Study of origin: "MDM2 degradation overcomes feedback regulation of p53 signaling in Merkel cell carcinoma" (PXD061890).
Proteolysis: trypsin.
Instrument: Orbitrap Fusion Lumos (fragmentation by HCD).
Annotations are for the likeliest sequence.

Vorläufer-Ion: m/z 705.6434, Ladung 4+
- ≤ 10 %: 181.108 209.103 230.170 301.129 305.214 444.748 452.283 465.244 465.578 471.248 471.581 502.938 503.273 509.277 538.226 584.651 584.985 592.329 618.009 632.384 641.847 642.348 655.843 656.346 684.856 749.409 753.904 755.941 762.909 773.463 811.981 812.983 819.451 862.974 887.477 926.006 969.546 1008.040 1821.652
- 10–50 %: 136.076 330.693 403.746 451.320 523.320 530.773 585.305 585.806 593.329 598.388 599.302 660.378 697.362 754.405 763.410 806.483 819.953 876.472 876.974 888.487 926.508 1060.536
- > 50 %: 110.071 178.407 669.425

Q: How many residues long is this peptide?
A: 19 residues.

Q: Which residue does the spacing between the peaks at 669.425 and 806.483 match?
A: Taking the difference yields 137.058, in agreement with histidine (H), residue mass 137.059.

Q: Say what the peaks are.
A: Imm-H = 110.07, Imm-Y = 136.08, internal AH-CO = 181.11, internal AH = 209.10, internal YH = 301.13, intact tag = 305.21, b3(2+) = 330.69, y4(2+) = 403.75, b5(2+) = 444.75, y1 = 451.32, b1 = 452.28, b10(3+) = 471.25, b10(3+)+i = 471.58, b2 = 523.32, b7(2+) = 530.77, b13(3+) = 584.65, b13(3+)+i = 584.99, y2 = 598.39, b8(2+) = 599.30, a3 = 632.38, b9(2+) = 655.84, b9(2+)+i = 656.35, b3 = 660.38, y3 = 669.43, b10-H2O(2+) = 697.36, b11-H2O(2+) = 753.90, b11-H2O(2+)+i = 754.41, b11(2+) = 762.91, b4 = 773.46, y4 = 806.48, y11(2+) = 811.98, b12(2+) = 819.45, b12(2+)+i = 819.95, b13(2+) = 876.47, b13(2+)+i = 876.97, b5 = 888.49, b14(2+) = 926.01, y5 = 969.55, b7 = 1060.54

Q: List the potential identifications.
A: [TMTpro]-FAHIDGDHLTLLNVYHAFK[TMTpro]
Match confidence: almost certain, 99%

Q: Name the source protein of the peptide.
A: ATP-dependent RNA helicase DHX15 (DHX15, O43143), residues 617 to 635.

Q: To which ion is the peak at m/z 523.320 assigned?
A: Identity of m/z 523.320: b2 - the first 2 residues (FA), charge 1+.